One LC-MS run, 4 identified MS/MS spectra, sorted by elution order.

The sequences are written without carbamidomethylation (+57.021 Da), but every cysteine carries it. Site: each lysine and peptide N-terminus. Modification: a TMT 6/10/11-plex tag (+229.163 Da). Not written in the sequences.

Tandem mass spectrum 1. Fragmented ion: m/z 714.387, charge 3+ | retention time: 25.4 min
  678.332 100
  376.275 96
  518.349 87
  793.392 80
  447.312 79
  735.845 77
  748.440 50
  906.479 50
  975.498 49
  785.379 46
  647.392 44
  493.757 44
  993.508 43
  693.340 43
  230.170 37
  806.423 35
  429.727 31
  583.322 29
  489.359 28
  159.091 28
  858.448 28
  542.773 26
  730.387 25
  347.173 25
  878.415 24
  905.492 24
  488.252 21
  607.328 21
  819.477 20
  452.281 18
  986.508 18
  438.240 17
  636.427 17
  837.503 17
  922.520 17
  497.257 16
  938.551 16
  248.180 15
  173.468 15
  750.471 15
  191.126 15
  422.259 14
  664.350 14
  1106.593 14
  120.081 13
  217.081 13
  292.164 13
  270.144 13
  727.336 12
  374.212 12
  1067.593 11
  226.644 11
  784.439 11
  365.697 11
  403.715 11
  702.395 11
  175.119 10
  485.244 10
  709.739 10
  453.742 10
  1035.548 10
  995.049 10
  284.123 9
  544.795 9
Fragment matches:
  376.275 y1+ +K
  447.312 y2+ +A
  518.349 y3+ +A
  647.392 y4+ +E
  748.440 y5+ +T
  819.477 y6+ +A
  1035.548 y8+ +SE
  607.328 b3+ +YVN(deam)
  664.350 b4+ +G
  793.392 b5+ +E
  906.479 b6+ +L
  993.508 b7+ +S
  1106.593 b8+ +L
  975.498 b7-H2O+
  230.170 intact tag
Leading candidate: YVN(deam)GELSLSEATEAAK 0.90

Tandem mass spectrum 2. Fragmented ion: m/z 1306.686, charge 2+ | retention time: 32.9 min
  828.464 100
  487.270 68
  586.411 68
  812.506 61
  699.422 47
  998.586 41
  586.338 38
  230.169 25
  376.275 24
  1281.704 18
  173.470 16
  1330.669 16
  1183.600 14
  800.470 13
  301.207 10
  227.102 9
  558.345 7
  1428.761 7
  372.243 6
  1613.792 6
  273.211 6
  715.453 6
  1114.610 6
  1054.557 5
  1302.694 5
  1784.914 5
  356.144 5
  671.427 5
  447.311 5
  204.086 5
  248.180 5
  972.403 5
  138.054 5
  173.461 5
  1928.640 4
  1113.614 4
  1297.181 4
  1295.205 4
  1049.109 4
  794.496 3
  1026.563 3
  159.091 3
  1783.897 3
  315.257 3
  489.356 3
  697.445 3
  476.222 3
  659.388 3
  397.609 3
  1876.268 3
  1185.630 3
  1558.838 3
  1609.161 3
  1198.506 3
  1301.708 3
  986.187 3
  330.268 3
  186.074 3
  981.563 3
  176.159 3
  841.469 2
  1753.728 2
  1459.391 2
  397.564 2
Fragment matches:
  376.275 y1+ +K
  489.356 y2+ +L
  586.411 y3+ +P
  715.453 y4+ +E
  812.506 y5+ +P
  998.586 y6+ +W
  1113.614 y7+ +D
  1281.704 y9+ +PA
  1428.761 y10+ +F
  1783.897 y13+ +PEE
  301.207 b1+ +A
  372.243 b2+ +A
  487.270 b3+ +D
  586.338 b4+ +V
  699.422 b5+ +L
  828.464 b6+ +E
  1054.557 b8+ +PE
  1183.600 b9+ +E
  1330.669 b10+ +F
  1613.792 b13+ +PAD
  697.445 y4-H2O+
  794.496 y5-H2O+
  981.563 y6-NH3+
  273.211 a1+
  558.345 a4+
  671.427 a5+
  800.470 a6+
  1026.563 a8+
  1297.181 precursor-H2O++
  227.102 internal-EP
  356.144 internal-EPE
  159.091 imm W
  230.169 intact tag
  1114.610 y7+ iso1
  1784.914 y13+ iso1
Leading candidate: AADVLEPEEFPADWPEPLK isolated at M+1 0.99

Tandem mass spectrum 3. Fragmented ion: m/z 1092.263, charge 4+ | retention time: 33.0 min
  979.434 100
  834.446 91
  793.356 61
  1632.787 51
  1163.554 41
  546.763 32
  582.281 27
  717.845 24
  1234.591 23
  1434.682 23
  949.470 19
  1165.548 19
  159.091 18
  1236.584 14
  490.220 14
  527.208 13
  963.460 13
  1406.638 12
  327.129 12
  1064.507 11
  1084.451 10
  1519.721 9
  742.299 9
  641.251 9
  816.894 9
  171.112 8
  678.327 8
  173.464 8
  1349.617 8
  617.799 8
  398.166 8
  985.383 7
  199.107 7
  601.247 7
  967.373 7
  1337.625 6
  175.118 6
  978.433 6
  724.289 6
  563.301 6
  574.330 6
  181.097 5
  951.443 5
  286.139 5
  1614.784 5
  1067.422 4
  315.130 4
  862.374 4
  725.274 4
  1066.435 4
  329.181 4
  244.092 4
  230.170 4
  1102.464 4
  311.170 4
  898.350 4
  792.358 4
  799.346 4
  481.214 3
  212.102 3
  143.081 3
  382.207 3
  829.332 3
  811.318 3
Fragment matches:
  175.118 y1+ +R
  574.330 y6+
  834.446 y8+ +PY
  949.470 y9+ +D
  1064.507 y10+ +D
  1165.548 y11+ +T
  1236.584 y12+ +A
  1337.625 y13+ +T
  1434.682 y14+ +P
  717.845 y14++
  816.894 y16++ +PT
  563.301 b3+ +FAD
  678.327 b4+ +D
  793.356 b5+ +D
  979.434 b6+ +W
  1163.554 b8+ +LA
  1234.591 b9+ +A
  1349.617 b10+ +N(deam)
  1406.638 b11+ +G
  1519.721 b12+ +L
  1614.784 b13-H2O+
  951.443 a6+
  143.081 internal-AA
  171.112 internal-GL
  181.097 internal-PT-H2O
  199.107 internal-PT
  212.102 internal-PN
  244.092 internal-EN
  286.139 internal-N(deam)GL
  315.130 internal-AEN
  327.129 internal-PND
  398.166 internal-PNDA
  527.208 internal-PNDAE
  601.247 internal-PTATDD
  641.251 internal-PNDAEN
  159.091 imm W
  230.170 intact tag
Leading candidate: FADDDWLAAN(deam)GLLPNDAENTSSSVPTPTATDDPYGGATIR 0.90

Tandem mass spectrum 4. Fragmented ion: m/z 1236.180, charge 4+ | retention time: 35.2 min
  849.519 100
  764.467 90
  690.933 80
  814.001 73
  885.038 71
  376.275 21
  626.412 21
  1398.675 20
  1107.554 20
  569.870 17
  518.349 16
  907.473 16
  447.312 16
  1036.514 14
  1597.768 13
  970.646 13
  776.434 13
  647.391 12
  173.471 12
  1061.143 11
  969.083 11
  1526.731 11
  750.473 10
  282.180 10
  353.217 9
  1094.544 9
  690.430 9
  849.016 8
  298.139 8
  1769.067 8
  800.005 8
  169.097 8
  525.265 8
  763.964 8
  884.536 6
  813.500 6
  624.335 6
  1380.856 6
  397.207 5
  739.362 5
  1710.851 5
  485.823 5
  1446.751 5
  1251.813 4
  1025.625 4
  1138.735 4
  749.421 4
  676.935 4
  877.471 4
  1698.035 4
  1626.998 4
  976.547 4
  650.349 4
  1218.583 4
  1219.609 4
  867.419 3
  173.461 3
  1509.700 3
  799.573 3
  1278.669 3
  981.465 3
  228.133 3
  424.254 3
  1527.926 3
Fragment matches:
  376.275 y1+ +K
  447.312 y2+ +A
  518.349 y3+ +A
  647.391 y4+ +E
  776.434 y5+ +E
  907.473 y6+ +M
  1036.514 y7+ +E
  1107.554 y8+ +A
  1398.675 y10+ +YQ
  1526.731 y11+ +Q
  1597.768 y12+ +A
  1710.851 y13+ +L
  799.573 b3+ +KLV
  970.646 b5+ +GN
  485.823 b5++
  1138.735 b7+ +PA
  569.870 b7++
  1251.813 b8+ +L
  626.412 b8++
  1380.856 b9+ +E
  690.933 b9++
  1527.926 b10+ +F
  764.467 b10++
  1626.998 b11+ +V
  814.001 b11++
  1698.035 b12+ +A
  849.519 b12++
  1769.067 b13+ +A
  885.038 b13++
  969.083 b15++ +PA
  1025.625 b16++ +L
  1061.143 b17++ +A
  1218.583 y9-NH3+
  1509.700 y11-NH3+
  169.097 internal-PA
  228.133 internal-VQ
  282.180 internal-PAL
  353.217 internal-APAL
Leading candidate: KLVGNPALEFVAAPALAP(ox)AEVQVDQNLLAQYQAEMEEAAK isolated at M+1 0.90

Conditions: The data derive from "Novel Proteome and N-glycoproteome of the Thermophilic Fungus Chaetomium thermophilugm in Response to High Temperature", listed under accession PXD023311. The sample was obtained from Thermochaetoides thermophila. The sample: strain: CGMCC 3.17990; material: mycelium; medium: CCM medium; time: 3 days growth; temperature: 30, 50 and 55 °C mixed in one TMT set; fraction: 6. Peptides were generated by digestion with trypsin. Tandem mass spectra were obtained on Q Exactive Plus by means of HCD fragmentation.